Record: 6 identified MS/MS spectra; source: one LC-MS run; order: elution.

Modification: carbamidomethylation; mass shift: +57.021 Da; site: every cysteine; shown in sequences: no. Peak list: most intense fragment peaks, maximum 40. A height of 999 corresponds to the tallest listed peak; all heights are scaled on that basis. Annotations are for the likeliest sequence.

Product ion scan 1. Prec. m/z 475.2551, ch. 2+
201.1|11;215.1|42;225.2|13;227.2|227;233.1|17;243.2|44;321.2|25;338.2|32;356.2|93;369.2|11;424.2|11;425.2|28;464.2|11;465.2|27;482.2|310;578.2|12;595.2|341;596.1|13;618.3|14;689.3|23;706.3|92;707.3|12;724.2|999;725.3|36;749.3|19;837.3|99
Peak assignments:
ion	m/z
y2-NH3	243.2
Proposed peptide: AEMSLSALK - probable

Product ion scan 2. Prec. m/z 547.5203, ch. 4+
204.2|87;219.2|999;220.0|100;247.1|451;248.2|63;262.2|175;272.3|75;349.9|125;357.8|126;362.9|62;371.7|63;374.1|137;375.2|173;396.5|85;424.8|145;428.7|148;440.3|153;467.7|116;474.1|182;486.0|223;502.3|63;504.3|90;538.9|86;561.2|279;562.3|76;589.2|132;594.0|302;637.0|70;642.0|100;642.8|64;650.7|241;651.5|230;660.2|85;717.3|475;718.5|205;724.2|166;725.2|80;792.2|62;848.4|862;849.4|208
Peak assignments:
ion	m/z
b10^2	594.0
y4	561.2
b11^2	650.7
b8^2	486.0
y2	262.2
y3	375.2
y5	724.2
b11-H2O^2	642.0
b4	504.3
b10^3	396.5
y5 M+1	725.2
y4 M+1	562.3
b6^2	371.7
y12^2	792.2
Proposed peptide: RLPHTHLDTDNYYWLDK - secure

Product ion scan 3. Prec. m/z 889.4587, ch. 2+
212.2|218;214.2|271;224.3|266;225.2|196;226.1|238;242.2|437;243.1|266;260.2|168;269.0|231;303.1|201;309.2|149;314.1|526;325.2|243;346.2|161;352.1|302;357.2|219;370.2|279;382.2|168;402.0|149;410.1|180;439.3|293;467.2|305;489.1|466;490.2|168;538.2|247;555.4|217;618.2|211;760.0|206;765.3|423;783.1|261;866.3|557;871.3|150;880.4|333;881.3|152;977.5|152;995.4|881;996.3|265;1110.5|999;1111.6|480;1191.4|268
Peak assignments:
ion	m/z
y9	1110.5
y8	995.4
y7	866.3
y9 M+1	1111.6
y4	489.1
b2	242.2
y6	765.3
parent-H2O^2	880.4
b4-NH3	467.2
b3-H2O	352.1
b3	370.2
a2	214.2
y8 M+1	996.3
b5-NH3	538.2
b5	555.4
y5	618.2
y13-H2O^2	760.0
y2	303.1
y4 M+1	490.2
y3	402.0
Proposed peptide: KIQNALDETFESVQR - secure

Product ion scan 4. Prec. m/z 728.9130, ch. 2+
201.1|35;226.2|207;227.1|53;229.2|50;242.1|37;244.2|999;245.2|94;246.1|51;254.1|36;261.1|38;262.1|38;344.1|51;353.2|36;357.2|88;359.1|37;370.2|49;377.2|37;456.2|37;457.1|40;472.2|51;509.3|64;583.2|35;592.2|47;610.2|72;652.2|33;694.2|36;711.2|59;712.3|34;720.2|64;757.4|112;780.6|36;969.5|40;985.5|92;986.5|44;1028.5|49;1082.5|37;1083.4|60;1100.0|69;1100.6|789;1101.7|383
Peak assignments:
ion	m/z
y2	244.2
b10	1100.6
b10 M+1	1101.7
a2 or y2-H2O	226.2
b7	757.4
b9	985.5
y3	357.2
b6	610.2
b5	509.3
b10-NH3	1083.4
y4	472.2
b9 M+1	986.5
b10-H2O	1082.5
b2	254.1
Proposed peptide: RPAAITFLDDIPK - secure

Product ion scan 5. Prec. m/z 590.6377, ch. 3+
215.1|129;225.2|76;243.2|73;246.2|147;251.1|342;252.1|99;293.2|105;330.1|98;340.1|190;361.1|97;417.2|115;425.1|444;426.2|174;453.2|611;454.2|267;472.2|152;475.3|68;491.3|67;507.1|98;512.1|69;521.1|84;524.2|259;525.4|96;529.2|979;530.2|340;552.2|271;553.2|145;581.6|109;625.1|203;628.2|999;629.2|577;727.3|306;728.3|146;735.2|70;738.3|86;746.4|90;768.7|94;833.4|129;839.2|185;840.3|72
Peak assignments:
ion	m/z
y4	524.2
y5	625.1
y7	839.2
b2	215.1
b4 or y4-NH3	507.1
y3	361.1
y4 M+1	525.4
y6	738.3
y7 M+1	840.3
b6	735.2
Proposed peptide: TIYELDPVTLTYGER - probable

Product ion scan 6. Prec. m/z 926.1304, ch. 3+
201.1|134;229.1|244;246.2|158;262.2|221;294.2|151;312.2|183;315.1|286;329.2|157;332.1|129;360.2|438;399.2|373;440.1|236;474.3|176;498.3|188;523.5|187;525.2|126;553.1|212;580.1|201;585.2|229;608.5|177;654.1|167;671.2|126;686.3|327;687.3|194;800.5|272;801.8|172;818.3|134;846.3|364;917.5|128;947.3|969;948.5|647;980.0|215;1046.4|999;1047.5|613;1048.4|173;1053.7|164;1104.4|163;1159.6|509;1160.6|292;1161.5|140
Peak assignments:
ion	m/z
y9	1046.4
y8	947.3
y8 M+1	948.5
y9 M+1	1047.5
y10	1159.6
b4	360.2
y3	399.2
y7	846.3
y6	686.3
b5-NH3	440.1
y5	585.2
y2	262.2
y19^2	980.0
y4	498.3
b13-H2O^2	608.5
y8^2	474.3
y20^2	1053.7
y21^2	1104.4
b3	246.2
b8	818.3
a4	332.1
b7	671.2
Proposed peptide: MGGNPLTFSGLTGVGDLIVTCTSVHSR - secure

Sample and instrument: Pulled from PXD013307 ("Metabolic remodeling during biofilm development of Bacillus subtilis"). The sample comes from Bacillus subtilis subsp. subtilis NCIB 3610 = ATCC 6051 = DSM 10. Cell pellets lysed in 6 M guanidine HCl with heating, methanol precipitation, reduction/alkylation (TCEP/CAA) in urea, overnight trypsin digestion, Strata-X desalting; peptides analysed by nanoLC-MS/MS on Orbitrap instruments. Sample details: strain: NCIB 3610; material: pellicle biofilm cells; time: 28 h. Protein cleavage by trypsin. Fragmented by HCD. Low-resolution MS/MS; allow 0.5 m/z on fragment masses.